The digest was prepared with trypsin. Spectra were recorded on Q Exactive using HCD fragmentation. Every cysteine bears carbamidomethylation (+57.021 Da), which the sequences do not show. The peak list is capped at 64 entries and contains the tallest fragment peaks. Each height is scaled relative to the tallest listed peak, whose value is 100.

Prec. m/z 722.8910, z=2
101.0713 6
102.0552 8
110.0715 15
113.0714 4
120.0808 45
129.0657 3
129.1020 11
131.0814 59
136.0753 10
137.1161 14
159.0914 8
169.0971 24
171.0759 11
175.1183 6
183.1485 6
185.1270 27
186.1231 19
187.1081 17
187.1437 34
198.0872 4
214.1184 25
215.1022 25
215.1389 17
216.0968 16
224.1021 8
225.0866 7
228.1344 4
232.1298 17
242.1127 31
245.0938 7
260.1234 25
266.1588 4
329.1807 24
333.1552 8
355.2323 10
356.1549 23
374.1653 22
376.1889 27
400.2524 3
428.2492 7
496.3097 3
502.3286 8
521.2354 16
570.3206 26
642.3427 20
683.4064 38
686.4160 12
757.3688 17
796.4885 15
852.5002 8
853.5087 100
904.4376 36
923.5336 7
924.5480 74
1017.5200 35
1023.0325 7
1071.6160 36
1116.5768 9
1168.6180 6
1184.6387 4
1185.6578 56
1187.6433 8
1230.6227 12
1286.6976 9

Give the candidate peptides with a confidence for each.
TLNVLFDSLQER(+10) [90%]

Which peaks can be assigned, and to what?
[(185.1270, "y1 +R(+10)"), (642.3427, "y5"), (757.3688, "y6 +D"), (904.4376, "y7 +F"), (1017.5200, "y8 +L"), (1230.6227, "y10 +NV"), (215.1389, "b2 +TL"), (329.1807, "b3 +N"), (428.2492, "b4 +V"), (187.1437, "a2"), (400.2524, "a4"), (101.0713, "Imm-Q"), (102.0552, "Imm-E"), (120.0808, "Imm-F")]